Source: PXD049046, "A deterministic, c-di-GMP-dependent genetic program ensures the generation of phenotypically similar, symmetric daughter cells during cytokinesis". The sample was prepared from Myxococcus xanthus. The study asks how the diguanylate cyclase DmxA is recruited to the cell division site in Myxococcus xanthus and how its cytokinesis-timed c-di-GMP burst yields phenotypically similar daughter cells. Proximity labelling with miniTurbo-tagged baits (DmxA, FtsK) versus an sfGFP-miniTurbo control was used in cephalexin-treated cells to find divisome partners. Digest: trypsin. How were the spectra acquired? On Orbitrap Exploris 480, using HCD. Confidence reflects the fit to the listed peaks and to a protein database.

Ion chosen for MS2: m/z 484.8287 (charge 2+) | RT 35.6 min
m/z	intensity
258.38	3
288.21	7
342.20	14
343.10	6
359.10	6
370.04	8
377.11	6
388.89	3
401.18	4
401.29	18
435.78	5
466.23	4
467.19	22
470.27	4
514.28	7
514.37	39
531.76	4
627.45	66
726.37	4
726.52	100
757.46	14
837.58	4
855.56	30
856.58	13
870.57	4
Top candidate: LEVLLLLR
P(correct): 99%
Theoretical neutral mass: 967.6430 Da
Mass error: -0.2 ppm
Explained intensity: 70%
Cleavages seen: 6 of 7
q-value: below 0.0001
Annotation: 288.21 y2, 342.20 b3, 401.29 y3, 514.37 y4, 627.45 y5, 726.52 y6, 855.56 y7